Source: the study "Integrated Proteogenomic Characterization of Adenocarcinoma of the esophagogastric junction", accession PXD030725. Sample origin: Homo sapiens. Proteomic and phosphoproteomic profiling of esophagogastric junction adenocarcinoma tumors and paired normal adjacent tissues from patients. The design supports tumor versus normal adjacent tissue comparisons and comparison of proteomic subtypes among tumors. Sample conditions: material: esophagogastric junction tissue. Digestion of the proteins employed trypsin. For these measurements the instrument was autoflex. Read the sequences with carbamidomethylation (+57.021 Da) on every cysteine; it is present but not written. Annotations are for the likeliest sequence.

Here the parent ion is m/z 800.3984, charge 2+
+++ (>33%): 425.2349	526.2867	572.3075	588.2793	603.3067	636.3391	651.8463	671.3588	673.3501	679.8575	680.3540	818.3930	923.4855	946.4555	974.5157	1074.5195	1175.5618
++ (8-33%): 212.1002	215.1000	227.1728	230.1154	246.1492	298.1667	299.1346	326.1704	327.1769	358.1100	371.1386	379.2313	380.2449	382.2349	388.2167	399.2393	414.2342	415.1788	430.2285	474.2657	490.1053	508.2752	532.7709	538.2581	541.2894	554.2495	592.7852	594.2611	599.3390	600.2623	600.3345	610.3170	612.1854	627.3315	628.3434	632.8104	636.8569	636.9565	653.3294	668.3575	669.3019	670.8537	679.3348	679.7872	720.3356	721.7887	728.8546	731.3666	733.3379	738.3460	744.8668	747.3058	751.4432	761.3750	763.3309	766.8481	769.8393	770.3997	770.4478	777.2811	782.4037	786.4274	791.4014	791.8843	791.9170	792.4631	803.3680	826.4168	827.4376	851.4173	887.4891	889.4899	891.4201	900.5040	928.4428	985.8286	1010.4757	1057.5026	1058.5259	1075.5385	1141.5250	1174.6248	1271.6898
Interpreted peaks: {"y(4)": 474.27, "y(5)": 603.31, "y(6)": 731.37, "y(7)": 818.39, "y(8)": 946.46, "y(9)": 1074.52, "y(10)": 1175.56, "y(10)^2+": 588.28, "b(3)": 326.17, "b(4)": 425.23, "b(5)": 526.29, "b(7)": 782.40, "y(8)-H2O": 928.44, "y(12)-H2O^2+": 679.33, "b(5)-H2O": 508.28, "b(6)-H2O": 636.34, "b(8)-H2O": 851.42, "precursor-H2O^2+": 791.40, "precursor-NH3^2+": 791.88, "TVTQ internal": 430.23}
Candidates, best first: {"[-17.0265]-QLTVTQQSQEEVAR": 0.99}
Elemental formula: C66H110N20O26
Calculated monoisotopic mass: 1598.7900 Da
Bond coverage: 8 of 13
From protein: Huntingtin-interacting protein 1-related protein (HIP1R, O75146)
Stretches of unproven order: Q1-T3, E11-R14
Probable second peptide in the scan: LESPTVSTLTPSSPGK (2+), giving y(4) 388.22, b(6) 627.33, y(7) 673.35, y(10) 974.52, y(12) 1174.62